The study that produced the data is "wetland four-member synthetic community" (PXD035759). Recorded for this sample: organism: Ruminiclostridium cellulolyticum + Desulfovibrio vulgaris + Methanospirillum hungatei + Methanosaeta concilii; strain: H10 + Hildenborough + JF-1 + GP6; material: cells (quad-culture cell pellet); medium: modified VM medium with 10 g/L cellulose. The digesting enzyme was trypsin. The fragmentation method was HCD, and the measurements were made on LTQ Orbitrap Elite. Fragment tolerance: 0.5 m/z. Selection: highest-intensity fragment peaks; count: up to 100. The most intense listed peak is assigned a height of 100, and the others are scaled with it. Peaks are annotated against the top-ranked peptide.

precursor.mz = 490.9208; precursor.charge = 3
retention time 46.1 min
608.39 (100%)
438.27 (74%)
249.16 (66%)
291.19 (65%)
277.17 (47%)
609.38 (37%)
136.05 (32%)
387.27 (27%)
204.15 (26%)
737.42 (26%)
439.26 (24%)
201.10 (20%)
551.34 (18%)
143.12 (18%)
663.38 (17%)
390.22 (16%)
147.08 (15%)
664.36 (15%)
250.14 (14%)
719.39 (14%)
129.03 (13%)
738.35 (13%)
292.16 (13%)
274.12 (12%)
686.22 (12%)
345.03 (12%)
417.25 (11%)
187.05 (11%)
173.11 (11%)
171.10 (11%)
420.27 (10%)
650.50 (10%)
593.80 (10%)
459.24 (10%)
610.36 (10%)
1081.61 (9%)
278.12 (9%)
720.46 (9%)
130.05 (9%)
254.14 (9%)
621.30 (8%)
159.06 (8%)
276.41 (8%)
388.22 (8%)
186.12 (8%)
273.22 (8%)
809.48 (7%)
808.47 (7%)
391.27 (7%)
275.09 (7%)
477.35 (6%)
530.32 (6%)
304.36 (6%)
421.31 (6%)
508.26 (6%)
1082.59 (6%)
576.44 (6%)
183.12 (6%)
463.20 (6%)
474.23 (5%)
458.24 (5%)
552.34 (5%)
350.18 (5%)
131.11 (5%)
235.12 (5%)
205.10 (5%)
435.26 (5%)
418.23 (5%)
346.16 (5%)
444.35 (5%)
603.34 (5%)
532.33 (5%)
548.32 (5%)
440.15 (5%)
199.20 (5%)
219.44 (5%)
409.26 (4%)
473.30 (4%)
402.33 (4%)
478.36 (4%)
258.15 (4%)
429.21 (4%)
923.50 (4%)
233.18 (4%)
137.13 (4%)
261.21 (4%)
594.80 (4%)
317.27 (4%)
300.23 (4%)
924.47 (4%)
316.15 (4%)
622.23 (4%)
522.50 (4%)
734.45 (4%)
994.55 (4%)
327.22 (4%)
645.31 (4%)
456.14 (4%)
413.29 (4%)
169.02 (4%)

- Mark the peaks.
  y1-H2O 129.03
immonium Y 136.05
y1 147.08
y2-H2O 186.12
y2 204.15
a2 249.16
y3-H2O 273.22
y3-NH3 274.12
b2 277.17
y3 291.19
b3 390.22
y4-H2O 420.27
y4 438.27
y4 isotope 439.26
b4-H2O 459.24
b4 477.35
b5-H2O 530.32
b5 548.32
y5 551.34
y5 isotope 552.34
y6 608.39
y6 isotope 609.38
b6 663.38
y7-H2O 719.39
b7 734.45
y7 737.42
y7 isotope 738.35
y8 808.47
y9 923.50
y10 994.55
y11 1081.61
y11 isotope 1082.59

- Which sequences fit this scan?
  1. YIISADAEGLFSGK - 0.99

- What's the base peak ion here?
  At m/z 608.39: y6, corresponding to the last 6 residues (GLFSGK), charge 1+.

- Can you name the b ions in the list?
  b2, b3, b4, b5, b6 and b7.

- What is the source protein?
  Major tropism determinant N-terminal domain-containing protein (Ccel_1095, B8HZV4, Ruminiclostridium cellulolyticum), residues 202 to 215.